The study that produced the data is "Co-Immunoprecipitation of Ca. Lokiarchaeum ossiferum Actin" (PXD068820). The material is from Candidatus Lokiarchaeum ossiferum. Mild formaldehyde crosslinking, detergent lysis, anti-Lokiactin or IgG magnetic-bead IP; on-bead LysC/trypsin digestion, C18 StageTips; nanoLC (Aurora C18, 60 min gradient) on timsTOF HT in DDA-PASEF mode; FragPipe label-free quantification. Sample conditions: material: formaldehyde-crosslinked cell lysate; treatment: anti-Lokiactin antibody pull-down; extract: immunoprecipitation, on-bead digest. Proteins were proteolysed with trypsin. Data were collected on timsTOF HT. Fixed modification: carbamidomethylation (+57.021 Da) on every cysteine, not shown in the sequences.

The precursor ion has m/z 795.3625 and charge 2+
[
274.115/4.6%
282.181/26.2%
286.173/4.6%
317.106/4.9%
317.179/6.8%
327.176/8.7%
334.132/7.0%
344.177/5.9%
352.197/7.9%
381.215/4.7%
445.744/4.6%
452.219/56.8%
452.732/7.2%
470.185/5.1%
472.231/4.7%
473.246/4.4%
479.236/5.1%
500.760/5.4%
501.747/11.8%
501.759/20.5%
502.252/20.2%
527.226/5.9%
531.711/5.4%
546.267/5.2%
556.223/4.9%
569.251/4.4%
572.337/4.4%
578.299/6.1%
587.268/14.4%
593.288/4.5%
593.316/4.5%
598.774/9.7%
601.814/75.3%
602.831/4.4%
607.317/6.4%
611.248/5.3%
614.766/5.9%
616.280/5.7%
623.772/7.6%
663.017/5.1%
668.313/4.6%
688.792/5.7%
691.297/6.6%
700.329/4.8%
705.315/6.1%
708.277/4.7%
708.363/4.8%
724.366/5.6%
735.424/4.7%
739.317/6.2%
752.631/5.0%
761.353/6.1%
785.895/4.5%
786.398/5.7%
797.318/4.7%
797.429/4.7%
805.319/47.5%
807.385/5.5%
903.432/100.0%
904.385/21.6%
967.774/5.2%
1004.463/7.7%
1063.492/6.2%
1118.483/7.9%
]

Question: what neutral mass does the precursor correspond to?
The calculation (m/z − 1.00728) × 2 returns 1588.710 Da.

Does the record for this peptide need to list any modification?
No, nothing to report.

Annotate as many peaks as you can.
y4: 527.226
y6: 805.319
y7: 904.385
y9: 1118.483
y10^2: 623.772
b3: 344.177
b4: 472.231
b5: 587.268
b9: 1063.492
y10-H2O^2: 614.766
b5-H2O: 569.251
b6-H2O: 668.313

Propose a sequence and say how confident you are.
LTEQDVVDYCYGK 0.99

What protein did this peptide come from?
4-hydroxybutyrate--CoA ligase 2 (NEF87_001966, A0ABY6HQH4), residues 485 to 497.

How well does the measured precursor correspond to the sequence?
+1.6 ppm, based on a calculated m/z of 795.3612.